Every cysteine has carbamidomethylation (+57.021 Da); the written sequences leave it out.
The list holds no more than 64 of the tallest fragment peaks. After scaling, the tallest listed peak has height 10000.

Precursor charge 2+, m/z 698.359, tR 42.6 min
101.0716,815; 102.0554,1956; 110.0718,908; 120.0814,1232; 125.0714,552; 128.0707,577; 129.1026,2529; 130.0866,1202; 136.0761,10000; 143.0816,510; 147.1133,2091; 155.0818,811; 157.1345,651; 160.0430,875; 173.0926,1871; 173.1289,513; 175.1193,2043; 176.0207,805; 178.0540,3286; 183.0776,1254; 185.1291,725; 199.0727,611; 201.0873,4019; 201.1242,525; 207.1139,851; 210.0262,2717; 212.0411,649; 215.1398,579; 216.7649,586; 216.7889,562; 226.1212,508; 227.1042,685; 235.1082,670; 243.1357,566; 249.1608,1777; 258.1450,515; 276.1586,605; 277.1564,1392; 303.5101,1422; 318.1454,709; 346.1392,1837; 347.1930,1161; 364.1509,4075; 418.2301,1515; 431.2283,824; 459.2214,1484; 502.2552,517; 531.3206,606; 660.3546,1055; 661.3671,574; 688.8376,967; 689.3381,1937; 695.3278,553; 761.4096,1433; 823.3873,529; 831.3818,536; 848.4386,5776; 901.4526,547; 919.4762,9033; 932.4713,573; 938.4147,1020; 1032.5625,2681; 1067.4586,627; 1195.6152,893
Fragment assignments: a1 at 102.06 | y1-H2O at 129.10 | y1-NH3 at 130.09 | imm(Y) at 136.08 | internal AA at 143.08 | y1 at 147.11 | internal LA-CO at 157.13 | a2 at 173.09 | b2-H2O at 183.08 | internal LA at 185.13 | b2 at 201.09 | internal AY-CO at 207.11 | internal EI-CO at 215.14 | internal AY at 235.11 | internal EI at 243.14 | internal YL-CO at 249.16 | y2-H2O at 258.15 | y2 at 276.16 | internal YL at 277.16 | b3-H2O at 346.14 | y3 at 347.19 | b3 at 364.15 | y4 at 418.23 | b4-H2O at 459.22 | y5 at 531.32 | y6 at 660.35 | y7 at 761.41 | y8 at 848.44 | y9 at 919.48 | y10 at 1032.56 | y11 at 1195.62
Putative peptide: EAYLASTEIAAEK (99%)
Modifications: none; Intensity explained: 68%; Bond coverage: 11 of 12; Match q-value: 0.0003; Precursor neutral mass: 1394.703 Da; Stretches of unproven order: E1-A2

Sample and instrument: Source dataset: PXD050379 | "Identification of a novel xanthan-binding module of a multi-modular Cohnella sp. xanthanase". The sample material stems from Cohnella sp. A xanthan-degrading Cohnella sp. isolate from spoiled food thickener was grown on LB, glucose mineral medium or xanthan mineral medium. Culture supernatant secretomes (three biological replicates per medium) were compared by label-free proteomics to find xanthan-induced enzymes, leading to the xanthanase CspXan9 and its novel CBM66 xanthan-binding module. Sample details: strain: 56 VKM B-36720; genome: JAZDQE000000000; material: culture supernatant (secretome); extract: in-gel tryptic digest. The protease used was trypsin. MS2 spectra: HCD, acquired on Q Exactive HF.